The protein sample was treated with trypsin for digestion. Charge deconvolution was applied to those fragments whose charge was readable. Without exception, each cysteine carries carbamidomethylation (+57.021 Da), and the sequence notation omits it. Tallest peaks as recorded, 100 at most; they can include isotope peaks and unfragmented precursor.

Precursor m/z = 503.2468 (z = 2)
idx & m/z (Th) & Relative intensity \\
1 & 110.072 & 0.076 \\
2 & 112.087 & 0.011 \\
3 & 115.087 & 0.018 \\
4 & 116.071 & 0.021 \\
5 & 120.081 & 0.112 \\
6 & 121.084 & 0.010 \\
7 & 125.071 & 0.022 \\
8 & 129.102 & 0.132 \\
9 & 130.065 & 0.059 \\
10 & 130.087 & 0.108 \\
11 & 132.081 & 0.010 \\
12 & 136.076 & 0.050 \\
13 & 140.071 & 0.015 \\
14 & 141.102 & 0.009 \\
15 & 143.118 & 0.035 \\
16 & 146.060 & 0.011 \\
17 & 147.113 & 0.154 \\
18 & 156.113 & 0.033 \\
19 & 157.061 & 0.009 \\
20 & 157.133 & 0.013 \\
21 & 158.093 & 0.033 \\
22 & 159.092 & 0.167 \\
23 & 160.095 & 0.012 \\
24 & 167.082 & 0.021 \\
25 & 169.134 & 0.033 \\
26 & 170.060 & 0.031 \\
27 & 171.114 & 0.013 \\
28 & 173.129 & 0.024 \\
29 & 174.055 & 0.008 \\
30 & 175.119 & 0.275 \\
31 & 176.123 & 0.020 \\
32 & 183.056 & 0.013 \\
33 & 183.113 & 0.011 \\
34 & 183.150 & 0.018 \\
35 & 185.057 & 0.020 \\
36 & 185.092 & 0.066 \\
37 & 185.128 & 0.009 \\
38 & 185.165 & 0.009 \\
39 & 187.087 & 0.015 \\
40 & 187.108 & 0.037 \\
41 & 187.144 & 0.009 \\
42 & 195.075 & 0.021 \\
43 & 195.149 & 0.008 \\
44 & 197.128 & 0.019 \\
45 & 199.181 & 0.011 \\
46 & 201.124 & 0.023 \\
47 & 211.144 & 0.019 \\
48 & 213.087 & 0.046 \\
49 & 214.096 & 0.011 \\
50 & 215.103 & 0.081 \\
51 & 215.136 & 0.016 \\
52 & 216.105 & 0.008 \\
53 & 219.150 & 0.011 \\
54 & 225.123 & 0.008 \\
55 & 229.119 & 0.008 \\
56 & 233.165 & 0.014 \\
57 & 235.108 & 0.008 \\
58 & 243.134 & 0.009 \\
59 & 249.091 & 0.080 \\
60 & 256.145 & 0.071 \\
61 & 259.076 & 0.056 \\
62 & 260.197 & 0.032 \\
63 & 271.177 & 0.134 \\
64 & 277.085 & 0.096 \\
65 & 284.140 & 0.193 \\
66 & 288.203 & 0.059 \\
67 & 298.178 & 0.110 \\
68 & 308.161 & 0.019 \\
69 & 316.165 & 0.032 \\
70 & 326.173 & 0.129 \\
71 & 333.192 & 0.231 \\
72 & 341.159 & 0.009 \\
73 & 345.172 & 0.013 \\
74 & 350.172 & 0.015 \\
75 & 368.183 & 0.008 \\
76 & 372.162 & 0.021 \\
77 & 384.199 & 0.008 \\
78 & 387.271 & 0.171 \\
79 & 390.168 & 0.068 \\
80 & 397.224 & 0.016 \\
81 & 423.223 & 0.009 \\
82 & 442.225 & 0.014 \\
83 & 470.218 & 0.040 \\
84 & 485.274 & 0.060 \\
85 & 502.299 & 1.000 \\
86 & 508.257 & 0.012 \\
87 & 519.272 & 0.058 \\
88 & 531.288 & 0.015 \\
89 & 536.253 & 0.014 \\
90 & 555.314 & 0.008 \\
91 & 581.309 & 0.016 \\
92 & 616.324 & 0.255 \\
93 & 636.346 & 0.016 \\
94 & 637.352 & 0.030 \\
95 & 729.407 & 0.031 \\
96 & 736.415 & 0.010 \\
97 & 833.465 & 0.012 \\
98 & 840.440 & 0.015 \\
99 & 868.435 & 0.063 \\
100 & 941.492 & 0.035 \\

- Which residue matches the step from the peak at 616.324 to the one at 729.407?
  The separation is 113.083, consistent with leucine or isoleucine (L/I) at residue mass 113.084.

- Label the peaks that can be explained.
  147.113 = y1 | 333.192 = y2 | 519.272 = y3 | 616.324 = y4 | 729.407 = y5 | 277.085 = b2 | 390.168 = b3 | 129.102 = y1-H2O | 130.087 = y1-NH3 | 316.165 = y2-NH3 | 840.440 = y6-H2O | 213.087 = b2-CH4SO | 259.076 = b2-H2O | 326.173 = b3-CH4SO | 372.162 = b3-H2O | 423.223 = b4-CH4SO | 249.091 = a2 | 397.224 = internal LPW | 470.218 = internal PWW | 159.092 = imm. W | 160.095 = imm. W isotope

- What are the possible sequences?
  M[Oxidation]ELPWWK
Reliability: 99%

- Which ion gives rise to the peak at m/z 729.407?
  It is y5 at m/z 729.407: the last 5 residues (LPWWK), charge 1+.

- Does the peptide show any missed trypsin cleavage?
  No, none.